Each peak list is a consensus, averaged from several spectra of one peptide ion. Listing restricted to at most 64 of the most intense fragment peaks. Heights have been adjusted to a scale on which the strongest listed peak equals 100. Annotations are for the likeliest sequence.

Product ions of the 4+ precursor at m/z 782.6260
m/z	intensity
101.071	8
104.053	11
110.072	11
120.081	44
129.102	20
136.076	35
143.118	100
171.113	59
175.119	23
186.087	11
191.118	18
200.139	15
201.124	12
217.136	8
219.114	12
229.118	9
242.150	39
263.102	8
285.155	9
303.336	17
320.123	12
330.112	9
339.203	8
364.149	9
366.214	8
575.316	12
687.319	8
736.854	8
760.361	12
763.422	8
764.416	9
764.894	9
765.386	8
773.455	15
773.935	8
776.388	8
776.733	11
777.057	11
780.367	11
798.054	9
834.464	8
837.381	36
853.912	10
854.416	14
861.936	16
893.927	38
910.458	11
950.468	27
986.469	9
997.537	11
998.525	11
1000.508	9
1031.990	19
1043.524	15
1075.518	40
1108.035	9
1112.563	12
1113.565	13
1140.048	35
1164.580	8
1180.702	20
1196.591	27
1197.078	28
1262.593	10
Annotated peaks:
mz,ion
175.119,y1
575.316,y5
837.381,y7
687.319,y12++
736.854,y13++
780.367,y14++
893.927,y16++
950.468,y17++
1031.990,y18++
1075.518,y19++
1140.048,y20++
760.361,y20+++
1196.591,y21++
798.054,y21+++
986.469,y26+++
171.113,b2
242.150,b3
861.936,y16-CH4SO++
1043.524,y19-CH4SO++
1108.035,y20-CH4SO++
1164.580,y21-CH4SO++
143.118,a2
191.118,AF-CO internal
201.124,SL internal
219.114,AF internal
263.102,FD internal
364.149,FDT internal
104.053,immonium M
110.072,immonium H
120.081,immonium F
136.076,immonium Y
1197.078,y21++ 13C
Proposed peptide: GIAFDTMLESYILNSVAGRHDM[Oxidation]DSLAER - almost certain
PTMs: oxidation on M22; Chemical formula: C133H211N37O46S2; Calculated mass: 3126.4750 Da; Matched intensity: 68%; Bonds covered: 14 of 27; From protein: DNA polymerase I (polA, P00582)

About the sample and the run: Taxon: Escherichia coli. Fragmentation mode: HCD.